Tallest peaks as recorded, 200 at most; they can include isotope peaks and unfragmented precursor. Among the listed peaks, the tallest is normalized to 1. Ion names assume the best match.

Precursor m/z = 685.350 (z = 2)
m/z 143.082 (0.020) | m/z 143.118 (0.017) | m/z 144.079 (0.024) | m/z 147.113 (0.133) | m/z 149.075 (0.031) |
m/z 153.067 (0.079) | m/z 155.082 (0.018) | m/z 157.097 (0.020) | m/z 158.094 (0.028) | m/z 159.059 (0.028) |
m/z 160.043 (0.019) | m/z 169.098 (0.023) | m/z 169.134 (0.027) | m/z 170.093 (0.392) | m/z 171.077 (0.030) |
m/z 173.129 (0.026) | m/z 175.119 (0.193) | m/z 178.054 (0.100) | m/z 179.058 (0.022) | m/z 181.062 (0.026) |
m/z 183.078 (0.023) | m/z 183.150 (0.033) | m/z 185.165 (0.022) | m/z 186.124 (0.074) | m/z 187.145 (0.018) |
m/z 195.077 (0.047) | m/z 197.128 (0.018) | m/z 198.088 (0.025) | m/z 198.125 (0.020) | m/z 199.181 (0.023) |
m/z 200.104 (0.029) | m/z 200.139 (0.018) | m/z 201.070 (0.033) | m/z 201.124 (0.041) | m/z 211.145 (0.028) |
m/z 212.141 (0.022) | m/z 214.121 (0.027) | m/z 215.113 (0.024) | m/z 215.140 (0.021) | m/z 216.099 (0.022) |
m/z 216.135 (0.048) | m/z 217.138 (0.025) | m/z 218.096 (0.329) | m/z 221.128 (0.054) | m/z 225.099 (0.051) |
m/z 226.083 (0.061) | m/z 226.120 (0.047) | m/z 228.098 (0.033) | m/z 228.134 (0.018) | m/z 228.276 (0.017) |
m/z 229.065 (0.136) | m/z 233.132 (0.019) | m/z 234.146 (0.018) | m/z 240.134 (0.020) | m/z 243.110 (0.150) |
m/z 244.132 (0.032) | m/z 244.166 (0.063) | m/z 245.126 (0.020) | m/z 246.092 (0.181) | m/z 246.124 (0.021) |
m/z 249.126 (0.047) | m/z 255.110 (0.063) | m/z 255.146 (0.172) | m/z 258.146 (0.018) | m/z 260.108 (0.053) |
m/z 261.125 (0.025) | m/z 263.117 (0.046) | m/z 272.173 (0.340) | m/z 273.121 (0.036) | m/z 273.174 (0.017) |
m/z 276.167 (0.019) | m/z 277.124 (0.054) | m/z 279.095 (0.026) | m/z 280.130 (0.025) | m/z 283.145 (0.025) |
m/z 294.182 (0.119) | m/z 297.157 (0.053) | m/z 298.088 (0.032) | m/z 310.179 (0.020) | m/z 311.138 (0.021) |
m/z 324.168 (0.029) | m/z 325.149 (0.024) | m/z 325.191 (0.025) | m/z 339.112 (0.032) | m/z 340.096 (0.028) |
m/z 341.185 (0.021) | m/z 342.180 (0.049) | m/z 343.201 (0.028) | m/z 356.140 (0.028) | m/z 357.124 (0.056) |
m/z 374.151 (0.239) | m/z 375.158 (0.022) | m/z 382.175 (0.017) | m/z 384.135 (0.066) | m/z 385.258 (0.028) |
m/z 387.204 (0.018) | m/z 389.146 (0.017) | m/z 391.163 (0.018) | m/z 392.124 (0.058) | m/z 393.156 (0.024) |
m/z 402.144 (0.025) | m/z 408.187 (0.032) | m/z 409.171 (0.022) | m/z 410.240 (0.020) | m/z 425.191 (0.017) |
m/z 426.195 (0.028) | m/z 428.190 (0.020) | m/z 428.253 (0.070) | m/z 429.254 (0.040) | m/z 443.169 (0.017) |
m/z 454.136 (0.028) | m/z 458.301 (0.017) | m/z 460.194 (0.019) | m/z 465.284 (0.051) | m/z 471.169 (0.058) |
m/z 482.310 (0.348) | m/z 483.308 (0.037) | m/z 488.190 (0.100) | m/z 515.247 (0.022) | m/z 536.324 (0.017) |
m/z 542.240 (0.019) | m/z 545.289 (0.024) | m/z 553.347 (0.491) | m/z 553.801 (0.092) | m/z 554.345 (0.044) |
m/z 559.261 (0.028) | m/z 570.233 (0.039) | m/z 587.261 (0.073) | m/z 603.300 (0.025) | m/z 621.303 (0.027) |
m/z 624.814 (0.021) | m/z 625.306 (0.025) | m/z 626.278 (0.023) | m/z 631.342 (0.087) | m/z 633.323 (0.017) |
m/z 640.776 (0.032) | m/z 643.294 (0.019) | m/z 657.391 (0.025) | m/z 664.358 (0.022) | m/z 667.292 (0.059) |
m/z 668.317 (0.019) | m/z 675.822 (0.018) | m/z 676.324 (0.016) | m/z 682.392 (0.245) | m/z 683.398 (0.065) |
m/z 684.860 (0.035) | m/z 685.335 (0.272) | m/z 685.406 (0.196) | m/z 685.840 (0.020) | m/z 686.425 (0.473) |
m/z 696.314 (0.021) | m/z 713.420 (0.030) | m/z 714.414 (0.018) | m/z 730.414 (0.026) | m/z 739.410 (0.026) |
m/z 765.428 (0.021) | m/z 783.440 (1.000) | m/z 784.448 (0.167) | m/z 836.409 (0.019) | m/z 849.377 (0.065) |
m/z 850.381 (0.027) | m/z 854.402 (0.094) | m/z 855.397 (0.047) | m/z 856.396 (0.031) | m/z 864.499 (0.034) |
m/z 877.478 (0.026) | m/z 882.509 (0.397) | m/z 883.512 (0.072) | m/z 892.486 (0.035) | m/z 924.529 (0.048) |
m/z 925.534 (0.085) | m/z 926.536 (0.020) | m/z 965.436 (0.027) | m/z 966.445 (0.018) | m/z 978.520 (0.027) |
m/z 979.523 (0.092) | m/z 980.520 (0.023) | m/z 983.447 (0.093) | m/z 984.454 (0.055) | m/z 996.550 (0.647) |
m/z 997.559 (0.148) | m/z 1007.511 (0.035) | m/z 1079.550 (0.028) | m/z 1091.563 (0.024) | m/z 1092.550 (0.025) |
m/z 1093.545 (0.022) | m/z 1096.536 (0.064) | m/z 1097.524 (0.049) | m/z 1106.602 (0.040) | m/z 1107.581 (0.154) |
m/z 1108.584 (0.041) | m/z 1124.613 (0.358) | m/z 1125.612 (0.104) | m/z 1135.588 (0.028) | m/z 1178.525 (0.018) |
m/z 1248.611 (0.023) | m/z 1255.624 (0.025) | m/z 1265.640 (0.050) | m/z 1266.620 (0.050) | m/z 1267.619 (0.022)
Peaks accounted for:
y1-17: 158.09
AP internal: 169.10
VT-28 internal: 173.13
y1: 175.12
PL-28 internal: 183.15
NV-28 internal: 186.12
VT internal: 201.12
PL internal: 211.15
NV internal: 214.12
QN-28 internal: 215.11
a2: 218.10
b2-17: 229.07
QN internal: 243.11
b2: 246.09
y2-17: 255.15
MQ internal: 260.11
y2: 272.17
y2+i: 273.17
QNV internal: 342.18
b3-18: 356.14
b3-17: 357.12
b3: 374.15
b3+i: 375.16
y3: 385.26
y4-17: 465.28
b4-17: 471.17
y4: 482.31
b4: 488.19
y5-17: 536.32
y5: 553.35
y10-18^2: 553.80
b5-17: 570.23
b5: 587.26
y6: 682.39
y6+i: 683.40
y7-18: 765.43
y7: 783.44
y7+i: 784.45
y8-18: 864.50
y8: 882.51
y8+i: 883.51
y9-17: 979.52
y9-17+i: 980.52
y9: 996.55
y9+i: 997.56
y10-18: 1106.60
y10-17: 1107.58
y10-17+i: 1108.58
y10: 1124.61
y10+i: 1125.61
First choice: NMQNVTEAPLPR
Match confidence: very high
Mods: none
Bonds covered: 10 of 11
Protein's organism: Bombyx mori
Order taken from the database: N1-M2

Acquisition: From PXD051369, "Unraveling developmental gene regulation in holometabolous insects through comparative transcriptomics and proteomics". Sample: Bombyx mori. Proteins were proteolysed with trypsin. Setup: Orbitrap Exploris 480, HCD.